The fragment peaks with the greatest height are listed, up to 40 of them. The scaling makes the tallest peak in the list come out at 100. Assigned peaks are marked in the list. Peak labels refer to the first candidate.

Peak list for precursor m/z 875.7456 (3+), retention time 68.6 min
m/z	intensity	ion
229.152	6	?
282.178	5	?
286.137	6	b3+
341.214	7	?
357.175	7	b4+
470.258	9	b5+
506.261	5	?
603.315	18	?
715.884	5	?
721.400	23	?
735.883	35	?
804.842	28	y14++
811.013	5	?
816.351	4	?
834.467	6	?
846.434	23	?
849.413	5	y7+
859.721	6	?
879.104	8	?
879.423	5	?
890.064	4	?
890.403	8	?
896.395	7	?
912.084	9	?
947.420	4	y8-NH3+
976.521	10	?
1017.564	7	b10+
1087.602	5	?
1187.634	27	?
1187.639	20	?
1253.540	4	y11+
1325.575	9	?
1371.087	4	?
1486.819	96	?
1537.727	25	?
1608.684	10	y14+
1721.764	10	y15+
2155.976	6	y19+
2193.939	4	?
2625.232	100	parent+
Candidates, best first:
- ADVAITFSVLPEESDSDLNQMSEK, probability 90%
Theoretical neutral mass: 2624.2163 Da; Error: -0.5 ppm; Intensity explained: 34%; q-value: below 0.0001; From protein: Elongation factor 1-beta (ef1b, A0A1N5SYU8); Location: 2-25; Neutral mass: 2624.215 Da

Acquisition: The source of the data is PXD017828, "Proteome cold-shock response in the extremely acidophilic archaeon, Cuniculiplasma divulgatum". Biological source: Cuniculiplasma divulgatum. Sample details: strain: S5 (JCM 30642T); material: cells; medium: modified DSMZ medium 88. Enzyme used for proteolysis: trypsin.